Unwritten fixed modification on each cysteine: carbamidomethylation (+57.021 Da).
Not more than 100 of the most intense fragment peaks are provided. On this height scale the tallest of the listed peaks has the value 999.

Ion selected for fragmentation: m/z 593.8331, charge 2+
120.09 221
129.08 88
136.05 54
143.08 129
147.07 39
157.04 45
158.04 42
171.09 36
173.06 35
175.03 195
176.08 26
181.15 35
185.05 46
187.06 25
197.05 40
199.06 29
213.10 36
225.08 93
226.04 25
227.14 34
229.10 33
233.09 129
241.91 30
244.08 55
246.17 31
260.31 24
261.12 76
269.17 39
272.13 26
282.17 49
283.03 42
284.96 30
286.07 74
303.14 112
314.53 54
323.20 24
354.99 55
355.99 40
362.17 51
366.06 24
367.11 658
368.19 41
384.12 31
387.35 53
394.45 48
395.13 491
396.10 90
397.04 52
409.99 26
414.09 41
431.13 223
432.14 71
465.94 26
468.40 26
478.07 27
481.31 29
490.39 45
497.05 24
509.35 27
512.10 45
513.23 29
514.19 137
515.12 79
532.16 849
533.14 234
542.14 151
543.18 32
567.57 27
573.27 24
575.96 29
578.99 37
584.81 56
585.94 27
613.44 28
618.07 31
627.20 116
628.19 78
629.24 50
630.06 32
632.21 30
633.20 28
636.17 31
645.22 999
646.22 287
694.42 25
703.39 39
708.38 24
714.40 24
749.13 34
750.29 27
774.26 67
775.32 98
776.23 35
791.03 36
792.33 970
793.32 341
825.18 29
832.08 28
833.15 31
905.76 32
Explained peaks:
y1 +R: 175.03
y2 +Q: 303.14
y3 +Q: 431.13
y4 +T: 532.16
y5 +L: 645.22
y6 +F: 792.33
b2 +[Gln->pyro-Glu]-QL: 225.08
b4 +GL: 395.13
b5 +F: 542.14
y1-18: 157.04
y2-17: 286.07
y3-17: 414.09
y6-17: 775.32
a2: 197.05
a4: 367.11
y4-18 or a5: 514.19
y5-18 or a6: 627.20
imm F: 120.09
b4 isotope: 396.10
y3 isotope: 432.14
y4 isotope: 533.14
b5 isotope: 543.18
y5 isotope: 646.22
y6-17 isotope: 776.23
y6 isotope: 793.32
Call: [Gln->pyro-Glu]-QLGLFLTQQR
Chance of being right: 99%
Alternative assignments: n/a
Mods: cyclisation to pyroglutamate on the N-terminus | Molecular formula: C54H87N15O15 | Calculated mass: 1185.6506 Da | Bond coverage: 7 of 9 | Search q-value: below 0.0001 | Observed mass: 1185.652 Da | Order taken from the database: Q1-L2, G3-L4

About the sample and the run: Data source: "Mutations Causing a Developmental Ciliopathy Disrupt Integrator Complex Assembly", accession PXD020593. Species in the dataset: Drosophila melanogaster and Homo sapiens. Sample conditions: strain: S2. The protease here was trypsin. Note that the instrument was Orbitrap Fusion. Expect fragment mass errors of up to 0.5 m/z.